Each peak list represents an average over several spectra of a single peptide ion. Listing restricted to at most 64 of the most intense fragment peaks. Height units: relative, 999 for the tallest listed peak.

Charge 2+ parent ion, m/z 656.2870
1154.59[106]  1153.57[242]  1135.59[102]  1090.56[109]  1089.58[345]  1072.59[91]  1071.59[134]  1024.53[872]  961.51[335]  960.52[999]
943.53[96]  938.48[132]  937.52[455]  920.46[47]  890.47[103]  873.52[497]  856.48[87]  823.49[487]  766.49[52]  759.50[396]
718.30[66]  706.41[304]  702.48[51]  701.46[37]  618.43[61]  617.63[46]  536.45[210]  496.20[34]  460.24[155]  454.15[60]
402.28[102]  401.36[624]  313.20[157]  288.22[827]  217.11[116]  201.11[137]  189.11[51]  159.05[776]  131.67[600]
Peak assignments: y3 +LLR (401.36); y6 +M[Oxidation]C[Carbamidomethyl]D (823.49); y7 +N (937.52); y8 +S (1024.53); y9 +E (1153.57); b2 +SA (159.05); y7-NH3 (920.46); y7-H2O^2 (460.24); y9-H2O (1135.59); b6-H2O (618.43); y2 or b3 (288.22); y3 13C (402.28); y7 13C (938.48); y9 13C (1154.59)
Putative peptide: SAESNM[Oxidation]C[Carbamidomethyl]DLLR (99%)
Modifications: oxidation on M6 and carbamidomethylation on C7
Molecular formula: C50H86N16O21S2
Intensity explained: 49%

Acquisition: Taxon: Zea mays. Fragmentation by HCD. Fragment tolerance: 0.5 m/z.